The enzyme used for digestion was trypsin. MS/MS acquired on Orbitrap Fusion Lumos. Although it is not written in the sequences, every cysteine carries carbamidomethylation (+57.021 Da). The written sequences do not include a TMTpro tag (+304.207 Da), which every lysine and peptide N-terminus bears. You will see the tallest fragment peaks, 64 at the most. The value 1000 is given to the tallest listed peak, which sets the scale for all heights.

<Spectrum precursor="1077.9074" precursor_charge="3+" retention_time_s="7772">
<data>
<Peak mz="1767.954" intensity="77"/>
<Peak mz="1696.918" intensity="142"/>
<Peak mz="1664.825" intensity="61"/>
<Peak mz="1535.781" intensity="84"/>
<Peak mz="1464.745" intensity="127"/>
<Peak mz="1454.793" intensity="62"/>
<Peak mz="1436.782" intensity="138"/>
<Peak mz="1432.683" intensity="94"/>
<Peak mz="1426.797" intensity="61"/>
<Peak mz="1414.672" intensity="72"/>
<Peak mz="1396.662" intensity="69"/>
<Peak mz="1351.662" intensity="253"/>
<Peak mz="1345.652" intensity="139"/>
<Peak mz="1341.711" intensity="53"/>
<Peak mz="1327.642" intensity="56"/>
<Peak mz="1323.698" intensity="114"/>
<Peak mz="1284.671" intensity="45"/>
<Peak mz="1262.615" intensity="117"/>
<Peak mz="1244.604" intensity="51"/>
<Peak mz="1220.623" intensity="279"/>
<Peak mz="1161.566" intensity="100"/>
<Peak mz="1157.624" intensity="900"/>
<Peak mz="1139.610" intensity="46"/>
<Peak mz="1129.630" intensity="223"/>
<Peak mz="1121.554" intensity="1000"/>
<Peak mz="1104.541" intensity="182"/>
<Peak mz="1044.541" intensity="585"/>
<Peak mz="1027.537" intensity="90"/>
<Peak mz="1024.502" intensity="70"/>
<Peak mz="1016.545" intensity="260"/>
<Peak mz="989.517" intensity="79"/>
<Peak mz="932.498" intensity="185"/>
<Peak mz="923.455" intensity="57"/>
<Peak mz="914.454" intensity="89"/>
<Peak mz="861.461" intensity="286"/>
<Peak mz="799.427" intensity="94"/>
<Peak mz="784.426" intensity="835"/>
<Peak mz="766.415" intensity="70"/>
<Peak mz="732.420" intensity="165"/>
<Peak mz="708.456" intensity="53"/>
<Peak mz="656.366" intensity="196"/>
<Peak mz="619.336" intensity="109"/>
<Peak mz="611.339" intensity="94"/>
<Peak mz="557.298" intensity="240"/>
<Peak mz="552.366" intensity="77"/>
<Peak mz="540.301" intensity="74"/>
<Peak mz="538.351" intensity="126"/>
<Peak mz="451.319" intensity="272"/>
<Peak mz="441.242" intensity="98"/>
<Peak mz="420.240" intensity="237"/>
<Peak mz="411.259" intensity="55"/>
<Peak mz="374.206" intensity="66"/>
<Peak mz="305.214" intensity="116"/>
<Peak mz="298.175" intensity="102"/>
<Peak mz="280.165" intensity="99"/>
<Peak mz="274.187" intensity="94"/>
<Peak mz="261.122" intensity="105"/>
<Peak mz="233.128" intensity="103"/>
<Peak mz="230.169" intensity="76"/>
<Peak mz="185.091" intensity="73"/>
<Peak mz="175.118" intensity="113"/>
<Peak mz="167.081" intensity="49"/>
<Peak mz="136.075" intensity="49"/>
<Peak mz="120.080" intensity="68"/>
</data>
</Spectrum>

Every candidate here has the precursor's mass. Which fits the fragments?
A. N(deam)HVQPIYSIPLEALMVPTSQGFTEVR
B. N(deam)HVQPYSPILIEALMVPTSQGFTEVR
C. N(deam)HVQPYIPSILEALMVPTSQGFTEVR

C - N(deam)HVQPYIPSILEALMVPTSQGFTEVR. How many b and y ions match? 19 for A, 20 for B and 22 for C.

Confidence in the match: almost certain
Explained peaks: y1 = 175.118, y2 = 274.187, y8 = 923.455, y9 = 1024.502, y10 = 1121.554, y11 = 1220.623, y12 = 1351.662, y13 = 1464.745, y14 = 1535.781, y15 = 1664.825, y18^2 = 989.517, b1 = 420.240, b2 = 557.298, b3 = 656.366, b4 = 784.426, b5^2 = 441.242, b6 = 1044.541, b7 = 1157.624, b9 = 1341.711, b10 = 1454.793, b12 = 1696.918, b13 = 1767.954, b4-18 = 766.415, b7-18 = 1139.610, b9-18 = 1323.698, b10-18 = 1436.782, a6 = 1016.545, a7 = 1129.630, a10 = 1426.797, int PS-18 = 167.081, int PS = 185.091, int PY-28 = 233.128, int PY = 261.122, int IPS-18 = 280.165, int IPS = 298.175, int PYI = 374.206, int IPSI = 411.259, int PSILE = 540.301, int PSILEA = 611.339, immonium F = 120.080, immonium Y = 136.075, intact tag = 305.214